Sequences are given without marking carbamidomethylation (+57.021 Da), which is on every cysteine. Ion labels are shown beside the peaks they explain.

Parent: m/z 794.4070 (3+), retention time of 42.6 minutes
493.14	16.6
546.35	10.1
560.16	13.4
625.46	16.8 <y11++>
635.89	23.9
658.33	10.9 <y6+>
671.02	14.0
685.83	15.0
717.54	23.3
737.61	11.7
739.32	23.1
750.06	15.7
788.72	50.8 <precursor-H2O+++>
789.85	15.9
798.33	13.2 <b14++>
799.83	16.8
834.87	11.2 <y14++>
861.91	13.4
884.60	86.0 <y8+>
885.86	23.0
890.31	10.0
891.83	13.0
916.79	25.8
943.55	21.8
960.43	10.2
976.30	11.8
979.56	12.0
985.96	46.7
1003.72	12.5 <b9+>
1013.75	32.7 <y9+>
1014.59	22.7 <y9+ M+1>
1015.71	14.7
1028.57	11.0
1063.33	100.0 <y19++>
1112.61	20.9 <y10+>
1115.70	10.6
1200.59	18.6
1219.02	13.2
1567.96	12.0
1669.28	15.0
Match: KKGVSTLCEEHVEPETTLPAR
Match confidence: 90%
Close rivals: -
Formula: C101H169N29O35S
Intensity explained: 44%
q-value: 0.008
From protein: Lysine-rich nucleolar protein 1 (KNOP1, Q1ED39)
Organism: Homo sapiens
Neutral mass: 2380.199 Da
Order not fixed by the main ion series: G3-L7, C8-E9, T16-R21

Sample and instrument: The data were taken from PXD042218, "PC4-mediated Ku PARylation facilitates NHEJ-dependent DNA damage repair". The sample was obtained from Homo sapiens. Experimental condition: strain: Huh7; material: cell lysate; treatment: immunoprecipitation with anti-PC4 antibody; extract: anti-PC4 immunoprecipitate. The protein sample was treated with trypsin for digestion. How were the spectra acquired? On Orbitrap Fusion, using HCD. Expect fragment mass errors of up to 0.5 m/z.